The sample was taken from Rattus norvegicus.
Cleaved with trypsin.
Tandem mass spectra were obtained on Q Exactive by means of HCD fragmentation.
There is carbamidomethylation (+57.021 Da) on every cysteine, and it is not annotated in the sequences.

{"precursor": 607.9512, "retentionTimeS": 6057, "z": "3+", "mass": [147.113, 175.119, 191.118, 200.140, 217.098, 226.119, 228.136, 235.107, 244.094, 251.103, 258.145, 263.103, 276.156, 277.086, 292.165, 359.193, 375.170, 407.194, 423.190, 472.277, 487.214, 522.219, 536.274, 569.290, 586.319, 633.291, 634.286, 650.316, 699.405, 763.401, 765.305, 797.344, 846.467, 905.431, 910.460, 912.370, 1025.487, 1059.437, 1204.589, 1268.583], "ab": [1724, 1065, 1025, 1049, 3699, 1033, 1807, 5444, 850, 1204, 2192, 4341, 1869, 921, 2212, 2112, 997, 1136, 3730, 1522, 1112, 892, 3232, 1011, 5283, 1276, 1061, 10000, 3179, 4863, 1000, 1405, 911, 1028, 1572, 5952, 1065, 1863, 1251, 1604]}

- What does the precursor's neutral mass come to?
  1820.832 Da, from (m/z − 1.00728) × 3.

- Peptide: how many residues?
  It has 14 residues.

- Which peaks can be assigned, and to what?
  {"y1+ +K": 147.113, "y2+ +E": 276.156, "y3+ +M[Oxidation]": 423.190, "y4+ +L": 536.274, "y5+ +N": 650.316, "y6+ +L": 763.401, "y7+ +F": 910.460, "y8+ +D": 1025.487, "y10+ +DQ": 1268.583, "b2+ +FD": 263.103, "b6+": 797.344, "b7+ +D": 912.370, "b8+ +F": 1059.437, "y2-H2O+": 258.145, "y3-CH4SO+": 359.193, "y4-CH4SO+": 472.277, "y5-CH4SO+": 586.319, "y5-NH3+": 633.291, "y6-CH4SO+": 699.405, "y7-CH4SO+": 846.467, "y10-CH4SO+": 1204.589, "a2+": 235.107, "int(LN-CO)": 200.140, "int(LN)": 228.136, "int(DQ)": 244.094, "int(M[Oxidation]E)": 277.086, "int(YK)": 292.165, "int(NLM[Oxidation])": 375.170, "int(DYK)": 407.194, "int(KDQD)": 487.214, "int(DYKD)": 522.219}

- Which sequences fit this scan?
  #1 FDYKDQDFLNLM[Oxidation]EK | 99%

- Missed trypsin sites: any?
  1, C-terminal to K4.

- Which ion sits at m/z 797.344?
  Identity of m/z 797.344: b6+ - the first 6 residues (FDYKDQ), charge 1+.

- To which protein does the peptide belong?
  Cytochrome P450 2C6 (Cyp2c6, P05178), residues 187 to 200 (not unique: other genes encoding it, 4).

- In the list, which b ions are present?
  b2, b6, b7 and b8.